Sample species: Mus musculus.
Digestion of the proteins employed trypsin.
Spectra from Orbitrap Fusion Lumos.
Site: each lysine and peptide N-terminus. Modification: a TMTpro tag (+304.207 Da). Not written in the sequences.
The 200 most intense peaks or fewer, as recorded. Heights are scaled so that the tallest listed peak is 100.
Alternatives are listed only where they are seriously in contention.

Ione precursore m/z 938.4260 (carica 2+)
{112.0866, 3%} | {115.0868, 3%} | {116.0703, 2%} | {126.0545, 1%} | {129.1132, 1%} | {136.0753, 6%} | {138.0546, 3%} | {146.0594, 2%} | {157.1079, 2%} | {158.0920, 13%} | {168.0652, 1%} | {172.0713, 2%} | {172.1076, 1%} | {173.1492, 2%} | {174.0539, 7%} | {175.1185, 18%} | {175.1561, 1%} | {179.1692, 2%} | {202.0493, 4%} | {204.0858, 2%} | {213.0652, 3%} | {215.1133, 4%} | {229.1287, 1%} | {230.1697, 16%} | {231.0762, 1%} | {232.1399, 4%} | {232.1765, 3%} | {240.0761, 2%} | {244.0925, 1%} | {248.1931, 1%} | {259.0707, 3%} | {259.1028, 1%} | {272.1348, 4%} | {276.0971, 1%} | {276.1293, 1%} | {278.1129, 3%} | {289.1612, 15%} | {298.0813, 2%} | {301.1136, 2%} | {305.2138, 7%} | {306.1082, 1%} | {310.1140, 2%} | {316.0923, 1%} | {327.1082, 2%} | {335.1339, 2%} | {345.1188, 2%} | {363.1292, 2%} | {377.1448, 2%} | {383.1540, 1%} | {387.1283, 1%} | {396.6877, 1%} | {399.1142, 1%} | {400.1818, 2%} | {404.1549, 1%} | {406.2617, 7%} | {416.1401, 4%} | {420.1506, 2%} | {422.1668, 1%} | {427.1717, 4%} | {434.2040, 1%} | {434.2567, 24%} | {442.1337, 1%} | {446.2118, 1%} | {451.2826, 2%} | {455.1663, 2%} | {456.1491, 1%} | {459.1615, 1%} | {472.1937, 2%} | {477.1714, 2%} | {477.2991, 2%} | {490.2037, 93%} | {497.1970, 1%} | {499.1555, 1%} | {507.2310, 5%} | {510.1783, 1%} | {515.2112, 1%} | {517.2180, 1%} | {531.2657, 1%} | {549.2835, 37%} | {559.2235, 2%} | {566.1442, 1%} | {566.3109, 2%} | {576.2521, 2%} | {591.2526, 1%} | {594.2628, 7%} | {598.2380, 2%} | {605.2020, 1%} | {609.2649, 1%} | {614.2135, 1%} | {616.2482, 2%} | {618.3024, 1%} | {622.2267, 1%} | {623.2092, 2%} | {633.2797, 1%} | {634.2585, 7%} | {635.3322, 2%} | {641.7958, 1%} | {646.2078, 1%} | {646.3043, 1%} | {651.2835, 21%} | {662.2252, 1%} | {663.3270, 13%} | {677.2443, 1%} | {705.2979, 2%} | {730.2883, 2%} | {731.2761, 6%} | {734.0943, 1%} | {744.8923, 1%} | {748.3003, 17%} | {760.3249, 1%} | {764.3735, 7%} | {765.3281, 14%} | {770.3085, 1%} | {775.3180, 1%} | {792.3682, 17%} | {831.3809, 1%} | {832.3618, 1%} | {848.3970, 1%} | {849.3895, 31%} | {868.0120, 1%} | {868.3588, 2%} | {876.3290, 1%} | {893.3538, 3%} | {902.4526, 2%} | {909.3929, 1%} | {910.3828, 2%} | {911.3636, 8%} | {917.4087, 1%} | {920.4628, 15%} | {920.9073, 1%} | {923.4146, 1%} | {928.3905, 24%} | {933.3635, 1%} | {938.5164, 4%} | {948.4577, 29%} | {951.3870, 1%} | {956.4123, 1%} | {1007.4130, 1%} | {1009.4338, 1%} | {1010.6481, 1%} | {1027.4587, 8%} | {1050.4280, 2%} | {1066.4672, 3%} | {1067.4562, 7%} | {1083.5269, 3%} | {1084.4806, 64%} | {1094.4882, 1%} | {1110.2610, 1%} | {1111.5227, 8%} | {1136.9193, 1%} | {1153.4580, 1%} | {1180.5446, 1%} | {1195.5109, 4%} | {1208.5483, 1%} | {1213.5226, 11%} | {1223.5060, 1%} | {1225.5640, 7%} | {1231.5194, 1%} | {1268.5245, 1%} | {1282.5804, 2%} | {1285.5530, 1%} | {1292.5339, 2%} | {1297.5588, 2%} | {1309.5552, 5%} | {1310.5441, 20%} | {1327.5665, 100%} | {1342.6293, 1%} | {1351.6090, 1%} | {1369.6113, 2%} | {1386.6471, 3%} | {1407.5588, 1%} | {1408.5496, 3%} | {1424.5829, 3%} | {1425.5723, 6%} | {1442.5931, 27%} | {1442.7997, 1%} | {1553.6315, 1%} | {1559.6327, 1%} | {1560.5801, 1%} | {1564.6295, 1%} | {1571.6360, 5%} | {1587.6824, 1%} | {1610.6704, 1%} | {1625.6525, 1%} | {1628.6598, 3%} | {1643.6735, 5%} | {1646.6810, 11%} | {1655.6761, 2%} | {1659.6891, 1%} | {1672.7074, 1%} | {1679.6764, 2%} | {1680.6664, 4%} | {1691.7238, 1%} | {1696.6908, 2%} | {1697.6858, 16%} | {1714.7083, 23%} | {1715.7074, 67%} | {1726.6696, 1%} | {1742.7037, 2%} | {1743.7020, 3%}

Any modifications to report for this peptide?
Yes, list dioxidation on W11.

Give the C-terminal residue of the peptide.
The residue is arginine (R).

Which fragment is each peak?
175.1185: y1 +R
232.1399: y2 +G
289.1612: y3 +G
507.2310: y4 +W[Dioxidation]
594.2628: y5 +S
651.2835: y6 +G
765.3281: y7 +N
928.3905: y8 +Y
1027.4587: y9 +V
1084.4806: y10 +G
1213.5226: y11 +E
1327.5665: y12 +N
1442.5931: y13 +D
434.2567: b1 +E
549.2835: b2 +D
663.3270: b3 +N
792.3682: b4 +E
849.3895: b5 +G
948.4577: b6 +V
1111.5227: b7 +Y
1225.5640: b8 +N
1282.5804: b9 +G
1369.6113: b10 +S
1587.6824: b11 +W[Dioxidation]
157.1079: y1-18
158.0920: y1-17
215.1133: y2-17
272.1348: y3-17
490.2037: y4-17
576.2521: y5-18
633.2797: y6-18
634.2585: y6-17
748.3003: y7-17
910.3828: y8-18
911.3636: y8-17
1066.4672: y10-18
1067.4562: y10-17
1195.5109: y11-18
1309.5552: y12-18
1310.5441: y12-17
1424.5829: y13-18
1425.5723: y13-17
646.3043: b3-17
831.3809: b5-18
832.3618: b5-17
1094.4882: b7-17
1208.5483: b8-17
1351.6090: b10-18
406.2617: a1
635.3322: a3
764.3735: a4
920.4628: a6
1083.5269: a7
172.0713: int(NG)
244.0925: int(NE)
259.1028: int(NGS)
276.0971: int(W[Dioxidation]G)
278.1129: int(YN)
301.1136: int(NEG)
306.1082: int(SW[Dioxidation])
335.1339: int(YNG)
345.1188: int(GSW[Dioxidation]-18)
363.1292: int(GSW[Dioxidation])
400.1818: int(NEGV)
416.1401: int(DNEG)
420.1506: int(GSW[Dioxidation]G)
422.1668: int(YNGS)
434.2040: int(GVYN)
477.1714: int(NGSW[Dioxidation])
112.0866: imm. R-17
129.1132: imm. R
136.0753: imm. Y
305.2138: whole tag

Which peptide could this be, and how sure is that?
- EDNEGVYNGSW[Dioxidation]GGR, 90%

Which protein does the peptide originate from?
Alpha-aminoadipic semialdehyde dehydrogenase (Aldh7a1, Q9DBF1), residues 49 to 62.

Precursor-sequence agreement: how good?
Theoretical m/z 938.4251; mass error +1.0 ppm.

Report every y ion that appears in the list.
y1, y2, y3, y4, y5, y6, y7, y8, y9, y10, y11, y12 and y13.

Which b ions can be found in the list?
b1, b2, b3, b4, b5, b6, b7, b8, b9, b10 and b11.